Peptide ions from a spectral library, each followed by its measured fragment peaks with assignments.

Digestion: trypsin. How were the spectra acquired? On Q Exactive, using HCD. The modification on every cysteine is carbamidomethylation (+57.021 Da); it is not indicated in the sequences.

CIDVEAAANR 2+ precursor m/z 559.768
84.045, 0.11 "imm(E-18)"
84.081, 0.18
86.097, 0.79 "imm(L/I)"
101.071, 0.15
102.055, 0.07 "imm(E)"
110.072, 0.06
113.071, 0.06
120.081, 0.12
127.087, 0.07
129.102, 0.24
130.086, 0.08
133.043, 0.12 "a1"
136.076, 0.11
143.118, 0.08
147.113, 0.17
155.118, 0.06
158.092, 0.06 "y1-17"
175.119, 0.25 "y1"
183.113, 0.08
185.092, 0.15
185.129, 0.09
185.165, 0.20
186.087, 0.17
199.071, 0.19
199.180, 0.22
201.123, 0.06
213.087, 0.13
213.160, 0.18
216.098, 0.29
218.150, 0.07
219.134, 0.13
227.176, 0.08
230.150, 0.07
242.150, 0.39
244.165, 0.07
246.127, 0.96 "a2"
258.144, 0.07
270.108, 0.06
270.181, 0.27
274.122, 0.16 "b2"
294.180, 0.06
299.171, 0.20
300.176, 0.22
313.223, 0.28
315.166, 0.06
341.218, 1.00
347.194, 0.07
355.234, 0.16
389.148, 0.28 "b3"
413.259, 0.12
426.306, 0.21
431.237, 0.09 "y4"
454.303, 0.29
502.273, 0.22 "y5"
507.753, 0.19
550.277, 0.06
550.762, 0.07 "parent-18^2+"
631.316, 0.30 "y6"
640.301, 0.10
730.385, 0.14 "y7"
746.348, 0.07
803.365, 0.13
845.411, 0.60 "y8"
890.418, 0.09
Confidence: 99%

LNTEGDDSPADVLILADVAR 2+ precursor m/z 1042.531
143.118, 0.07
147.113, 0.05
157.134, 0.05
175.119, 0.15 "y1"
213.087, 0.05 "internal TE-18"
216.097, 0.06 "internal NT"
221.128, 0.08
228.134, 0.22 "b2"
231.097, 0.07 "internal TE"
242.150, 0.05
246.156, 0.09 "y2"
249.124, 0.05
299.170, 0.05
311.170, 0.11 "b3-18"
329.183, 0.12 "b3"
345.224, 0.17 "y3"
378.166, 0.06
440.215, 0.08 "b4-18"
447.219, 0.05
458.226, 0.07 "b4"
460.252, 0.24 "y4"
461.248, 0.12
518.171, 0.08
531.289, 0.41 "y5"
613.254, 0.05
630.268, 0.05 "b6"
631.251, 0.05
644.373, 0.72 "y6"
673.328, 0.20
727.286, 0.05 "b7-18"
728.273, 0.06 "b7-17"
745.300, 0.08 "b7"
746.288, 0.05
757.457, 0.34 "y7"
797.299, 0.08
814.314, 0.11
815.298, 0.15
832.324, 0.10
870.540, 0.36 "y8"
954.544, 0.09
969.610, 0.18 "y9"
1025.521, 0.06
1033.537, 0.12
1034.022, 0.17 "parent-17^2+"
1084.639, 0.12 "y10"
1092.574, 0.11
1155.681, 0.08 "y11"
1179.672, 0.06
1196.493, 0.05
1197.487, 0.07 "b12-17"
1214.531, 0.05
1252.727, 1.00 "y12"
1263.648, 0.08
1310.578, 0.07 "b13-17"
1328.614, 0.06
1339.763, 0.37 "y13"
1341.798, 0.06
1422.685, 0.05 "b14-18"
1440.694, 0.05 "b14"
1441.684, 0.05
1454.788, 0.18 "y14"
1569.812, 0.13 "y15"
1626.833, 0.38 "y16"
1755.867, 0.09 "y17"
Confidence: 99%

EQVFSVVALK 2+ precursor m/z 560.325
84.045, 0.24 "imm(E-18)"
84.081, 0.15 "imm(K-17)"
86.097, 1.00 "imm(L/I)"
87.056, 0.06
101.071, 0.19 "imm(Q)"
102.055, 0.18 "a1"
104.053, 0.09
110.072, 0.07
112.088, 0.04
120.081, 0.51 "imm(F)"
129.066, 0.19
129.102, 0.23 "y1-18"
130.065, 0.05
130.086, 0.09 "y1-17"
136.076, 0.27
141.102, 0.08
143.118, 0.22 "internal VA-28"
147.076, 0.08
147.113, 0.22 "y1"
157.133, 0.11 "internal AL-28"
158.093, 0.04
159.092, 0.05
169.097, 0.07
171.113, 0.14 "internal VA"
173.128, 0.06
175.119, 0.29
185.128, 0.07 "internal AL"
187.144, 0.09
197.128, 0.06
201.087, 0.06
201.123, 0.09
212.103, 0.09
213.087, 0.06
215.139, 0.06
219.149, 0.06
233.130, 0.05
235.108, 0.05 "internal FS"
240.098, 0.43 "b2-18"
241.082, 0.04 "b2-17"
242.149, 0.06
258.108, 0.19 "b2"
260.197, 0.08 "y2"
278.154, 0.06
311.171, 0.12
331.234, 0.09 "y3"
339.166, 0.15 "b3-18"
430.302, 0.10 "y4"
475.263, 0.06
490.232, 0.08
518.294, 0.05
524.771, 0.07
525.272, 0.09
529.364, 0.06
543.288, 0.05
590.285, 0.05
616.403, 0.25 "y6"
704.337, 0.08
763.470, 0.30 "y7"
788.397, 0.04
789.404, 0.05
805.380, 0.05
862.544, 0.16 "y8"
949.499, 0.05
951.483, 0.05
Confidence: 99%

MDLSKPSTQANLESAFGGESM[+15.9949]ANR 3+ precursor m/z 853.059
191.085, 0.08
204.134, 0.06
216.134, 0.16 "internal SK"
219.079, 0.20 "a2"
228.134, 0.05 "internal NL"
243.133, 0.05 "internal LE"
247.074, 0.17 "b2"
289.161, 0.06 "y2"
319.160, 0.10
332.163, 0.28 "a3"
360.157, 0.09 "b3"
360.199, 0.07 "y3"
418.229, 0.05
447.190, 0.19 "b4"
485.237, 0.05 "internal PSTQA"
492.712, 0.12 "y9^2+"
507.233, 0.05 "y4"
530.265, 0.09 "b10^2+"
547.272, 0.10
575.285, 0.11 "b5"
576.228, 0.13
587.282, 0.17 "b11^2+"
594.266, 0.19 "y5"
599.278, 0.07 "internal PSTQAN"
629.825, 0.05
643.823, 0.22 "b12^2+"
689.314, 0.07
699.836, 0.05 "b13-17^2+"
703.361, 0.05
712.361, 0.08
716.331, 0.11 "y7-64"
723.307, 0.10 "y6"
742.855, 0.09 "b14-18^2+"
760.381, 0.24
773.352, 0.30 "y8-64"
780.329, 0.34 "y7"
814.405, 0.05
831.420, 0.21
837.351, 1.00 "y8"
841.397, 0.10
874.396, 0.05
902.457, 0.15
920.421, 0.25 "y9-64"
927.488, 0.07
928.450, 0.04
984.419, 0.66 "y9"
988.472, 0.07 "b9"
991.457, 0.07 "y10-64"
1016.500, 0.34
1055.458, 0.20 "y10"
1059.511, 0.11 "b10"
1078.491, 0.15 "y11-64"
1129.580, 0.16
1142.488, 0.41 "y11"
1173.555, 0.18 "b11"
1207.535, 0.07 "y12-64"
1258.626, 0.08
1271.530, 0.22 "y12"
1286.635, 0.06 "b12"
1287.617, 0.05
1373.654, 0.26
1415.685, 0.05 "b13"
1486.736, 0.09
1573.751, 0.05 "b15"
Confidence: 99%